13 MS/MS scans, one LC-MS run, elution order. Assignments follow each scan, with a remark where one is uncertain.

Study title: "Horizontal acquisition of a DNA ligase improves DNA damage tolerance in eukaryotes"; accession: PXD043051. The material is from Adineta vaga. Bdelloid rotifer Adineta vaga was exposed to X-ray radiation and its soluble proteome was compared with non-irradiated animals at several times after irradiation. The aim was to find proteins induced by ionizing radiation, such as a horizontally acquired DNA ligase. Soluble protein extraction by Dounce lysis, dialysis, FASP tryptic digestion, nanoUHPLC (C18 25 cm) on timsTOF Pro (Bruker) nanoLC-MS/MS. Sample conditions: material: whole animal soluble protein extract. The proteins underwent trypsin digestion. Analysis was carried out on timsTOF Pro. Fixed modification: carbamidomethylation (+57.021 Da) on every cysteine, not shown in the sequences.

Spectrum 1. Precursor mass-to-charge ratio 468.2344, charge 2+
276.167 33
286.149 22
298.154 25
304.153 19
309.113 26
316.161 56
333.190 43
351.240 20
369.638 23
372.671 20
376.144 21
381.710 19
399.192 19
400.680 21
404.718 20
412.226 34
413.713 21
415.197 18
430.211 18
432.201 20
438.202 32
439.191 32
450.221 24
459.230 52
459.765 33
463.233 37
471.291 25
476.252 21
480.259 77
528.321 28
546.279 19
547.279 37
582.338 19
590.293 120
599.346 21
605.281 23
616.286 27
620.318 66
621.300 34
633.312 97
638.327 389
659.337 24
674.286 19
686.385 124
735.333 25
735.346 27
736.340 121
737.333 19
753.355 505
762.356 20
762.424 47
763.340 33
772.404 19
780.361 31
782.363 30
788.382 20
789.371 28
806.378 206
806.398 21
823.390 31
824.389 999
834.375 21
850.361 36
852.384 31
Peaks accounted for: no ion series assigned
Sequence: none found

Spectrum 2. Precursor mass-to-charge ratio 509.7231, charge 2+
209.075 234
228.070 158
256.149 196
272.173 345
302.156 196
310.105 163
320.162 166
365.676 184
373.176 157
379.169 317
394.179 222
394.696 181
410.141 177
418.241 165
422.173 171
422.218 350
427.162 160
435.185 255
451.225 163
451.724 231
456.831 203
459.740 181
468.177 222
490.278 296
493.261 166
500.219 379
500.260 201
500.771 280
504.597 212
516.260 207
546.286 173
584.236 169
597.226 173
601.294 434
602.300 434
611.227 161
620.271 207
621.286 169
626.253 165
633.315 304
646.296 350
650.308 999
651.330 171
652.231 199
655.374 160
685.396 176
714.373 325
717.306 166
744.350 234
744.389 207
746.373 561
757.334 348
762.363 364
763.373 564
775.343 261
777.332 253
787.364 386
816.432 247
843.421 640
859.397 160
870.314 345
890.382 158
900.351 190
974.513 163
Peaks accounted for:
| m/z | ion |
|---|---|
| 272.173 | y2 |
| 490.278 | y4 |
| 650.308 | y5 |
| 787.364 | y6 |
Sequence: CAHCFAPR
Probability: 0.70
Other candidates: other (0.30)

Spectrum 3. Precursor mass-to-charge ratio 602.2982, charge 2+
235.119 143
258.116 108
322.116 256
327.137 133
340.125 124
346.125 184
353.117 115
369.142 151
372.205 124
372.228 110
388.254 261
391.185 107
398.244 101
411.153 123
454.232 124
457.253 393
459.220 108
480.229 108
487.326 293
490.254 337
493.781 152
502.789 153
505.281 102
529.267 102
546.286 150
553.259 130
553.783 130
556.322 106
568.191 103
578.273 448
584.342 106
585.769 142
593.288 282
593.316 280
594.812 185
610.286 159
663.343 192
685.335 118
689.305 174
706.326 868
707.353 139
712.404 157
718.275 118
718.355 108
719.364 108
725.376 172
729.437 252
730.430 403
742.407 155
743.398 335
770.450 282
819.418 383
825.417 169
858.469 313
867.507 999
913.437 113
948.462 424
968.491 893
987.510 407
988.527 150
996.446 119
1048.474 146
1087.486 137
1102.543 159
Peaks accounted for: no ion series assigned
Sequence: no reliable match

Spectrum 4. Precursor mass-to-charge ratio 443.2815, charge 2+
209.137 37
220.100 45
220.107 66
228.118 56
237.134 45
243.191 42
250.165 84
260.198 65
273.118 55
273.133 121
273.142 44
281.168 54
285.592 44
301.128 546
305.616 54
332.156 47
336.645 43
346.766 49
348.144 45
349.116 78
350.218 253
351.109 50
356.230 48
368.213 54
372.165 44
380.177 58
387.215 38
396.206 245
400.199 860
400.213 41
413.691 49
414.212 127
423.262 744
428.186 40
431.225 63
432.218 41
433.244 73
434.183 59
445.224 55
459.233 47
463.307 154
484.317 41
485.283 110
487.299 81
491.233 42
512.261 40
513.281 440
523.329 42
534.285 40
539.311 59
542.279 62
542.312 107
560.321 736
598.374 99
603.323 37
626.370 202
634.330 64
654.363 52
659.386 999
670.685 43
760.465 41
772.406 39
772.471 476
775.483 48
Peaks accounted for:
| m/z | ion |
|---|---|
| 260.198 | y2 |
| 350.218 | int. IVH |
| 400.199 | int. VHY |
| 414.212 | int. HYL |
| 423.262 | y3 |
| 463.307 | b4 |
| 513.281 | int. IVHY |
| 542.312 | y4-H2O |
| 560.321 | y4 |
| 598.374 | a5 |
| 626.370 | b5 |
| 659.386 | y5 |
| 772.471 | y6 |
Sequence: LIVHYLK
Probability: 0.85
Other candidates: other (0.15)
Modified residues: none
Intensity explained: 61%

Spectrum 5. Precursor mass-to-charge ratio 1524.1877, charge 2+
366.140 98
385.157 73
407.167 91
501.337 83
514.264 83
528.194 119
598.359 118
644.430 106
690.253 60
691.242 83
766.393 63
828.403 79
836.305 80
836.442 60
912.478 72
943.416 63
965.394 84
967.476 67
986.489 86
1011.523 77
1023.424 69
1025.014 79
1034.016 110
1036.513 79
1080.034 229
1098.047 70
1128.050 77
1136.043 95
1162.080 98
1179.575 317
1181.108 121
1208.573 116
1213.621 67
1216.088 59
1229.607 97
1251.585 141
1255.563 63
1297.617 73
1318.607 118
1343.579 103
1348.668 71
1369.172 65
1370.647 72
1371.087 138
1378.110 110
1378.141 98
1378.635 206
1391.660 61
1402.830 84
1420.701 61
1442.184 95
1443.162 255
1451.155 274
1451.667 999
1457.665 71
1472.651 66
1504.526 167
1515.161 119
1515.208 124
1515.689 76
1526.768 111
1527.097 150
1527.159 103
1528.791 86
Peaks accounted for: no ion series assigned
Sequence: not identified

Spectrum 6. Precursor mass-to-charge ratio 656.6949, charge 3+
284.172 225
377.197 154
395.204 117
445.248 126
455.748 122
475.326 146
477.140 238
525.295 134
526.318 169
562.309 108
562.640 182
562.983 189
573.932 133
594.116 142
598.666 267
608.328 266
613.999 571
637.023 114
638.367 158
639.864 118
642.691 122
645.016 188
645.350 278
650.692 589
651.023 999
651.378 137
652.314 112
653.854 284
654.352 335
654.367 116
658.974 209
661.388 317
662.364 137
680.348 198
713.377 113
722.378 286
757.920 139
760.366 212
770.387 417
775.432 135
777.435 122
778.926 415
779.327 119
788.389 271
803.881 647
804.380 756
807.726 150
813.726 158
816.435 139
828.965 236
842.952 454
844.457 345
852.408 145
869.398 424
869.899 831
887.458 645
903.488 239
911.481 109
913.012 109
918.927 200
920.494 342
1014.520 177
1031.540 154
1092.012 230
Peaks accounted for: no ion series assigned
Sequence: no peptide assigned

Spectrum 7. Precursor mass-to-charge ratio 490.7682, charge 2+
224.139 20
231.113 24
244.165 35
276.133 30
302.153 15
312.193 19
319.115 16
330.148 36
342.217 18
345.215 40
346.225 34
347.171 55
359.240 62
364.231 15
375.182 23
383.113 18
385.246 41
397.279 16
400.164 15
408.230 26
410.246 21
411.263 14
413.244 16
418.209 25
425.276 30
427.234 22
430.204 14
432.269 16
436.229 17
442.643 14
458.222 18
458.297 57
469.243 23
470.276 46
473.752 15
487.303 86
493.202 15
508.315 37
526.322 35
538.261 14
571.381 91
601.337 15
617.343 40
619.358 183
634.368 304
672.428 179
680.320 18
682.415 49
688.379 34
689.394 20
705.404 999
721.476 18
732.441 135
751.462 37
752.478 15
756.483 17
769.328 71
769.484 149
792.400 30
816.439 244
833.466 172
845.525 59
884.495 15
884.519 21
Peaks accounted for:
| m/z | ion |
|---|---|
| 276.133 | b2 |
| 330.148 | b3-NH3 |
| 342.217 | y3-NH3 |
| 347.171 | b3 |
| 359.240 | y3 |
| 418.209 | int. AFQA |
| 470.276 | y4-NH3 |
| 487.303 | y4 |
| 617.343 | y5-NH3 |
| 634.368 | y5 |
| 688.379 | y6-NH3 |
| 705.404 | y6 |
| 816.439 | y7-NH3 |
| 833.466 | y7 |
Sequence: FQAFQAIR
Probability: 0.95
Modified residues: none
Intensity explained: 54%

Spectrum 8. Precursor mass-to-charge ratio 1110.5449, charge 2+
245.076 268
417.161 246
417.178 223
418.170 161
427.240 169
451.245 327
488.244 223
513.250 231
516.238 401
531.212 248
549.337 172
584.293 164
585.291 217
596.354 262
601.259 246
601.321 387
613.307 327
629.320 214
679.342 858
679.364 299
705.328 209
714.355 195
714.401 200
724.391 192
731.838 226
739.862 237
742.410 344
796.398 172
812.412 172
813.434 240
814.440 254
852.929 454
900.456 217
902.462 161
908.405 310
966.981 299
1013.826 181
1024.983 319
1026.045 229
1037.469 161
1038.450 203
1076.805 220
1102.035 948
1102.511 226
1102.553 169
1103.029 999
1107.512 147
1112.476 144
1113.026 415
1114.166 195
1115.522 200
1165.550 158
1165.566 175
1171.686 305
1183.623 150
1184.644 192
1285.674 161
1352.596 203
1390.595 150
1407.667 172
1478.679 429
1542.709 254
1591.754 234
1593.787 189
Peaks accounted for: no ion series assigned
Sequence: unknown

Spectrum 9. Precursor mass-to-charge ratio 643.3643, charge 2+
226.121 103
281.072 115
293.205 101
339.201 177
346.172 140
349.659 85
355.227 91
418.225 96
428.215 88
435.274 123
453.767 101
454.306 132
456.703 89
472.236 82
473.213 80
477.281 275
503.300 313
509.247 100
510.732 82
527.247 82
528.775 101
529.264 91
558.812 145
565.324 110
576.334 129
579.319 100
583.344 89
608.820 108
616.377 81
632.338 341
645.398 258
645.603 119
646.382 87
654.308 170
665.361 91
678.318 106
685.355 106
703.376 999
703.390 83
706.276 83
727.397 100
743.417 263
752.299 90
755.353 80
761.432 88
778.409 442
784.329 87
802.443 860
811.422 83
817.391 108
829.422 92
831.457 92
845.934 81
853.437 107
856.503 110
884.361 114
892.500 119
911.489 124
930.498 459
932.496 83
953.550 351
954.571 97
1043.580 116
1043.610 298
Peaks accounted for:
| m/z | ion |
|---|---|
| 428.215 | int. QVAE |
| 454.306 | int. LLQV |
| 503.300 | y4 |
| 565.324 | b5-H2O |
| 583.344 | b5 |
| 632.338 | y5 |
| 685.355 | y6-H2O |
| 703.376 | y6 |
| 802.443 | y7 |
| 911.489 | b8 |
| 930.498 | y8 |
| 1043.580 | y9 |
Sequence: ELLQVAEQISR
Probability: 0.95
Modified residues: none
Intensity explained: 36%

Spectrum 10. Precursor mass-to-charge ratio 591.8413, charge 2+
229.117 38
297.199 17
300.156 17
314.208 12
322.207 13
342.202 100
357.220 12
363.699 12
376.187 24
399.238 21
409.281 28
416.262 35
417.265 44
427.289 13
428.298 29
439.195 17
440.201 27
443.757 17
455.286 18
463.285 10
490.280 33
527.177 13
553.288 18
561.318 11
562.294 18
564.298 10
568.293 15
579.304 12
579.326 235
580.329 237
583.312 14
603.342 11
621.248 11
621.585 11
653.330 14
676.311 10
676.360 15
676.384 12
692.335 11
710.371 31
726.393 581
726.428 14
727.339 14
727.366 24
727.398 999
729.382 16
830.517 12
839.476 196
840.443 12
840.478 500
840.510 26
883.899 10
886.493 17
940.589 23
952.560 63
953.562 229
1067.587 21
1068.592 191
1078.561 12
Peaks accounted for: no ion series assigned
Sequence: no peptide assigned
A peptide near this m/z would explain some peaks: LDLIFYQLR (2+), giving b2 229.117, b3 342.202, y3 416.262, b4 455.286, y4 579.326, y5 726.393, y6 839.476, y7 952.560, y8 1067.587

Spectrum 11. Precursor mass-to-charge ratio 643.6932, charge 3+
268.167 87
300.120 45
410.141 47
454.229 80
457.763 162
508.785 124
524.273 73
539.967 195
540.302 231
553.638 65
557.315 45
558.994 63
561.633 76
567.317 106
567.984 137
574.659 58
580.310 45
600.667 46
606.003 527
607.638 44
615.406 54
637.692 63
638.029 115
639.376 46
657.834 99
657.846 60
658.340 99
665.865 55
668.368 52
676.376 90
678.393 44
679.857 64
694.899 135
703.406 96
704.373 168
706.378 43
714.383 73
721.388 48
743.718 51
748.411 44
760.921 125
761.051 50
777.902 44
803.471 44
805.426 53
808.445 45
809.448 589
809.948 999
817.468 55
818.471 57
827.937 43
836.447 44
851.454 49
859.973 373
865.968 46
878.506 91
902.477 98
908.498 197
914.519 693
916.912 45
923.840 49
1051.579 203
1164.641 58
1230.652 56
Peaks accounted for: no ion series assigned
Sequence: not identified

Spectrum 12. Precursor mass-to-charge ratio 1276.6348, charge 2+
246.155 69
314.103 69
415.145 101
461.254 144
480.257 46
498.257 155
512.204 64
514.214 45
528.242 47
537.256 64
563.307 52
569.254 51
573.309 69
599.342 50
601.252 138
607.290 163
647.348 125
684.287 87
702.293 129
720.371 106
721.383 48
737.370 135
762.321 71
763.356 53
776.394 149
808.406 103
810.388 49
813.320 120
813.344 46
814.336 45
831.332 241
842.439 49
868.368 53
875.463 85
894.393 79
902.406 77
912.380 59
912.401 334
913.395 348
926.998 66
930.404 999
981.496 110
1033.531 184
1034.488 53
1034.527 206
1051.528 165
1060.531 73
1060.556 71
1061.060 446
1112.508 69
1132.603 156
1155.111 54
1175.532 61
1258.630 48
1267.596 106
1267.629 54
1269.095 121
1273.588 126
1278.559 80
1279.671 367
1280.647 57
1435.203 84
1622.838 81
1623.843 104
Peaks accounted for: no ion series assigned
Sequence: no peptide assigned
A peptide near this m/z would explain some peaks: LCYVALDFEQEMATAASSSSLEK (2+), giving y5 563.307, b5 607.290, b6 720.371, y7 737.370, y8 808.406, y11 1051.528

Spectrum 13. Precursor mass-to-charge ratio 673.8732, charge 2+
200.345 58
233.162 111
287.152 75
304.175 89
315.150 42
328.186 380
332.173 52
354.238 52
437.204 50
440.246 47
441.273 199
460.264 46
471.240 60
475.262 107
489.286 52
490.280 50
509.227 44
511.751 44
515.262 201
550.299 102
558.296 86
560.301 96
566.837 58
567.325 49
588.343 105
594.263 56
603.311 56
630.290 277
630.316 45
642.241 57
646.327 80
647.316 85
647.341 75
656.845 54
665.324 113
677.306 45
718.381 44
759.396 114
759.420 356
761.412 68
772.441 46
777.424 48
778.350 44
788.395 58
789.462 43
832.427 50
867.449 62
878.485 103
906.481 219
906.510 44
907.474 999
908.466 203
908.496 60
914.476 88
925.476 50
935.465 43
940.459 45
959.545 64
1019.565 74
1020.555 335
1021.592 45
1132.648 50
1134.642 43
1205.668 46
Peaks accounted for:
| m/z | ion |
|---|---|
| 315.150 | y8-NH3++ |
| 328.186 | b3 |
| 441.273 | b4 |
| 566.837 | y12++ |
| 588.343 | b5 |
| 646.327 | y8 |
| 759.396 | y9 |
| 906.481 | y10 |
| 1019.565 | y11 |
| 1132.648 | y12 |
Sequence: VDIIFIGGSPGSGK
Probability: 0.75
Other candidates: other (0.25)